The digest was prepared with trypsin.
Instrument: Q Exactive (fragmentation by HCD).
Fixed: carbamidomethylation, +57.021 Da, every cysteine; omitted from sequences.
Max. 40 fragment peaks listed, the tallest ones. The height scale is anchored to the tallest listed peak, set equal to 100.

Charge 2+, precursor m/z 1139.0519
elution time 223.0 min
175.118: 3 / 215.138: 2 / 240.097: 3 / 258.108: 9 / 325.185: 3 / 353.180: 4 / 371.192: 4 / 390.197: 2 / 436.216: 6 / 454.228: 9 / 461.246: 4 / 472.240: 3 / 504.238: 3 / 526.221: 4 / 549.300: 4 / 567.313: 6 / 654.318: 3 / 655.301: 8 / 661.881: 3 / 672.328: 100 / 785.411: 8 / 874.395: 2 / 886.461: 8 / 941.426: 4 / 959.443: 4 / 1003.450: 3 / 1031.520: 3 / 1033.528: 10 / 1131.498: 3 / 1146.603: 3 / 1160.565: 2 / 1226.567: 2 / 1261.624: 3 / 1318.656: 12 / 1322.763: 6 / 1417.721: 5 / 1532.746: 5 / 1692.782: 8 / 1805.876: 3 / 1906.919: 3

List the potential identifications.
EQITLCDVGDIFTIPANNEK
Posterior probability: 99%

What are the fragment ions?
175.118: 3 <?> / 215.138: 2 <internal IT> / 240.097: 3 <b2-H2O> / 258.108: 9 <b2> / 325.185: 3 <?> / 353.180: 4 <b3-H2O> / 371.192: 4 <b3> / 390.197: 2 <y3> / 436.216: 6 <?> / 454.228: 9 <b4-H2O> / 461.246: 4 <?> / 472.240: 3 <b4> / 504.238: 3 <y4> / 526.221: 4 <internal PANNE> / 549.300: 4 <?> / 567.313: 6 <b5-H2O> / 654.318: 3 <y6-H2O> / 655.301: 8 <y6-NH3> / 661.881: 3 <?> / 672.328: 100 <y6> / 785.411: 8 <y7> / 874.395: 2 <?> / 886.461: 8 <y8> / 941.426: 4 <b8-H2O> / 959.443: 4 <b8> / 1003.450: 3 <?> / 1031.520: 3 <?> / 1033.528: 10 <y9> / 1131.498: 3 <b10> / 1146.603: 3 <y10> / 1160.565: 2 <?> / 1226.567: 2 <b11-H2O> / 1261.624: 3 <y11> / 1318.656: 12 <y12> / 1322.763: 6 <?> / 1417.721: 5 <y13> / 1532.746: 5 <y14> / 1692.782: 8 <y15> / 1805.876: 3 <y16> / 1906.919: 3 <y17>

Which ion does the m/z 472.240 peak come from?
Peak at m/z 472.240, assigned b4: the first 4 residues (EQIT), charge 1+.